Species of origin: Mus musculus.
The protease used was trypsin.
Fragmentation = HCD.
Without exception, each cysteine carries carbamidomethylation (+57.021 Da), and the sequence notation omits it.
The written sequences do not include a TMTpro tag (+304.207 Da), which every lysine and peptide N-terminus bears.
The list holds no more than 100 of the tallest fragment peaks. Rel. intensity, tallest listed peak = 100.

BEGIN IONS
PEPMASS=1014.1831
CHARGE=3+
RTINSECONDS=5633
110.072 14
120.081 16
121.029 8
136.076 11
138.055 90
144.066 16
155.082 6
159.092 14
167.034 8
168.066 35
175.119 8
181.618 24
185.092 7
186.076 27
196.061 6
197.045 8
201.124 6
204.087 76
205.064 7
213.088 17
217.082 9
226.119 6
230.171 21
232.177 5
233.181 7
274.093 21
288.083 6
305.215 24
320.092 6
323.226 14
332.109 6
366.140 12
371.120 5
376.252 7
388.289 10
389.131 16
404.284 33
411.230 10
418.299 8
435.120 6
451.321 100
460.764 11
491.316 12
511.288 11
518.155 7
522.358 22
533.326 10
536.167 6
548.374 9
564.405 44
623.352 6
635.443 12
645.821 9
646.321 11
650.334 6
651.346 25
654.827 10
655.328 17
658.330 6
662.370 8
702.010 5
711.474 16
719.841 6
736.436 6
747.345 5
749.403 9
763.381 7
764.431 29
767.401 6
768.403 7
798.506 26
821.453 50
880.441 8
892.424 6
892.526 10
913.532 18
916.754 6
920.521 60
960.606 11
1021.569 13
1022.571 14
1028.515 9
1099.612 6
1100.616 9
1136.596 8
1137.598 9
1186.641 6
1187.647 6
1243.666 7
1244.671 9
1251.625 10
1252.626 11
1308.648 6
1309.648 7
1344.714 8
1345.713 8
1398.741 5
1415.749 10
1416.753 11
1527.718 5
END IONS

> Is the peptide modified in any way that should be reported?
Yes (oxidation on M11).

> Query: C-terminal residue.
That is lysine (K).

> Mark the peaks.
451.321 (y(1)) | 564.405 (y(2)) | 711.474 (y(3)) | 798.506 (y(4)) | 913.532 (y(5)) | 1099.612 (y(6)) | 1186.641 (y(7)) | 1243.666 (y(8)) | 1344.714 (y(9)) | 1415.749 (y(10)) | 404.284 (b(1)) | 491.316 (b(2)) | 651.346 (b(3)) | 764.431 (b(4)) | 821.453 (b(5)) | 920.521 (b(6)) | 1021.569 (b(7)) | 1136.596 (b(8)) | 1251.625 (b(9)) | 1308.648 (b(10)) | 749.403 (y(11)-NH3 2+) | 623.352 (a(3)) | 736.436 (a(4)) | 892.526 (a(6)) | 288.083 (internal DDG) | 320.092 (internal DGM[+15.9949]) | 332.109 (internal TDD) | 389.131 (internal TDDG) | 435.120 (internal DDGM[+15.9949]) | 120.081 (F immonium) | 159.092 (W immonium) | 305.215 (cleaved tag) | 1022.571 (b(7) M+1) | 1137.598 (b(8) M+1) | 1187.647 (y(7) M+1) | 1244.671 (y(8) M+1) | 1252.626 (b(9) M+1) | 1309.648 (b(10) M+1) | 1345.713 (y(9) M+1) | 1416.753 (y(10) M+1)

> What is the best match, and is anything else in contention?
VSCLGVTDDGM[+15.9949]AVATGSWDSFLK
Estimated probability: 99%

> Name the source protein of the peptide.
Guanine nucleotide-binding protein G(I)/G(S)/G(T) subunit beta-2 (Gnb2, P62880), residues 315 to 337 (other genes whose proteins hold it: 1).